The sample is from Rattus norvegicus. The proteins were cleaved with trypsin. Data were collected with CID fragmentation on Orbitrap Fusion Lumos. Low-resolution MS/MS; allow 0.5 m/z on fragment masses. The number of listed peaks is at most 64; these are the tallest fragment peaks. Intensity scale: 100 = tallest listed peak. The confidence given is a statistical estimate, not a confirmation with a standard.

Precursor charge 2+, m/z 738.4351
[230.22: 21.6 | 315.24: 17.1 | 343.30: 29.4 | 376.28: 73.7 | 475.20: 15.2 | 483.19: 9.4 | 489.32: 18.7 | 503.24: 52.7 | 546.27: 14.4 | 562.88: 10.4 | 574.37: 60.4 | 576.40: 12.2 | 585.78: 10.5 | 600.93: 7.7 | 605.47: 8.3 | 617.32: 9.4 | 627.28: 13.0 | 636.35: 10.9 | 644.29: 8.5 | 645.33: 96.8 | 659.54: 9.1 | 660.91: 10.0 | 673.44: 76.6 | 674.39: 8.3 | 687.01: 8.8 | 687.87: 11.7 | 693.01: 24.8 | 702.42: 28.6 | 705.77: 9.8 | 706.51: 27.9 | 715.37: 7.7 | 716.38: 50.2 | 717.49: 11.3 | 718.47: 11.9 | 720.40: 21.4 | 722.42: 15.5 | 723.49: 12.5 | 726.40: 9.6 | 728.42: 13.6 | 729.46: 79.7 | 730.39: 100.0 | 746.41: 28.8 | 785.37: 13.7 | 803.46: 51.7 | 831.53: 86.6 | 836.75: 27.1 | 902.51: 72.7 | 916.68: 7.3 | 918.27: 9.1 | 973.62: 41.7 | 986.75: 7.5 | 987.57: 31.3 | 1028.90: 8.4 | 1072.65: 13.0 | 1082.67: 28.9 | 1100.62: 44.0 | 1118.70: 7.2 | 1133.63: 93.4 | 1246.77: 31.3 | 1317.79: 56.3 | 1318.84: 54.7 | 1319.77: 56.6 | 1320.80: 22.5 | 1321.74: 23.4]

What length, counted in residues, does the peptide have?
10 residues in total.

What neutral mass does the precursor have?
1474.856 Da, calculated as (m/z − 1.00728) × 2.

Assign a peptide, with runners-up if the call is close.
[+229.1629]-LC[+57.0215]AATGPSIK[+229.1629] (very strong, 99%)

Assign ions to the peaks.
* 376.28 = y1
* 489.32 = y2
* 576.40 = y3
* 673.44 = y4
* 730.39 = y5
* 831.53 = y6
* 902.51 = y7
* 973.62 = y8
* 1133.63 = y9
* 343.30 = b1
* 503.24 = b2
* 574.37 = b3
* 645.33 = b4
* 746.41 = b5
* 803.46 = b6
* 987.57 = b8
* 1100.62 = b9
* 627.28 = b4-18
* 728.42 = b5-18
* 785.37 = b6-18
* 1082.67 = b9-18
* 315.24 = a1
* 475.20 = a2
* 546.27 = a3
* 617.32 = a4
* 718.47 = a5
* 1072.65 = a9
* 729.46 = parent-18^2+
* 674.39 = y4 13C

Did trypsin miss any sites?
No missed cleavages.

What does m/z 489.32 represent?
m/z 489.32 corresponds to y2, i.e. the last 2 residues (IK), charge 1+.

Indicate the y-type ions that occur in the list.
y1, y2, y3, y4, y5, y6, y7, y8 and y9.

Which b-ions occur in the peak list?
b1, b2, b3, b4, b5, b6, b8 and b9.